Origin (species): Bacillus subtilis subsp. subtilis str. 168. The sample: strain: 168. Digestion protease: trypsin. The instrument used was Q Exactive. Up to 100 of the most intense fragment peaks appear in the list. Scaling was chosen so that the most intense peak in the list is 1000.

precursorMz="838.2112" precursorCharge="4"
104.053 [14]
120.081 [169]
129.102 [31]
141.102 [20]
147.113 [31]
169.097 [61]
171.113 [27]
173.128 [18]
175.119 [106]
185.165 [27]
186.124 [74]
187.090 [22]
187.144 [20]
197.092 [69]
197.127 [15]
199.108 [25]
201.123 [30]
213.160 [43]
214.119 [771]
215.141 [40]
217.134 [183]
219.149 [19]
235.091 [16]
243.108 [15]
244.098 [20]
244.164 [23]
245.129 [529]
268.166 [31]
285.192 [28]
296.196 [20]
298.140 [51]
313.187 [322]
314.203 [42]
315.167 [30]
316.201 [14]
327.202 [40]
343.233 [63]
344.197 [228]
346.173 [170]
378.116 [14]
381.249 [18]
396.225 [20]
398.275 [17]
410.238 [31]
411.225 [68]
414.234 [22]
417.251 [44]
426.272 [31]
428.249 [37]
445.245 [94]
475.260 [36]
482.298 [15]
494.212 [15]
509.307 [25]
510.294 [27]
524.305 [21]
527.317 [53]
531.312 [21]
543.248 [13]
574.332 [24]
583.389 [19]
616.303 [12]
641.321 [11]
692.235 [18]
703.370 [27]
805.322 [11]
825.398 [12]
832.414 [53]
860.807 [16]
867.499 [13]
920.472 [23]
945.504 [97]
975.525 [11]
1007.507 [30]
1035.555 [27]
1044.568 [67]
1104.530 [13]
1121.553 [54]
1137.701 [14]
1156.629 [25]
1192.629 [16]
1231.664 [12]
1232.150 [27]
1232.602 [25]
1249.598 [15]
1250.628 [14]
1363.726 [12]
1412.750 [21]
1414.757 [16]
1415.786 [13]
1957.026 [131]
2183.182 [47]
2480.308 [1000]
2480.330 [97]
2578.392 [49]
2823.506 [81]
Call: VNVLTPFVPAELIGEDKIEQLVLEEVKGDR, probability 0.99
Modifications: none | Chemical formula: C151H249N37O48 | Theoretical neutral mass: 3348.8181 Da | Mass error: -0.7 ppm | Intensity explained: 49% | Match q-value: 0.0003 | Protein match: Ferredoxin--NADP reductase 2 (yumC, O05268) | Position in protein: 204-233
Assigned peaks: imm. F = 120.081, y1 = 175.119, a2 = 186.124, b2-17 = 197.092, b2 = 214.119, int. VPA = 268.166, a3 = 285.192, int. PAE = 298.140, b3 = 313.187, int. NVL = 327.202, int. PFV = 344.197, a4 = 398.275, int. PAEL = 411.225, int. EVKG = 414.234, b4 = 426.272, int. NVLT = 428.249, int. TPFV = 445.245, y4 = 475.260, b5-18 = 509.307, b5-17 = 510.294, int. PAELI = 524.305, b5 = 527.317, y5 = 574.332, y6 = 703.370, y7 = 832.414, y8 = 945.504, y26^3 = 975.525, y18^2 = 1035.555, y9 = 1044.568, y20^2 = 1156.629, y22-18^2 = 1231.664, y22-17^2 = 1232.150, y24^2 = 1363.726, y12 = 1414.757, y17 = 1957.026, y19 = 2183.182, y22 = 2480.330, y25 = 2823.506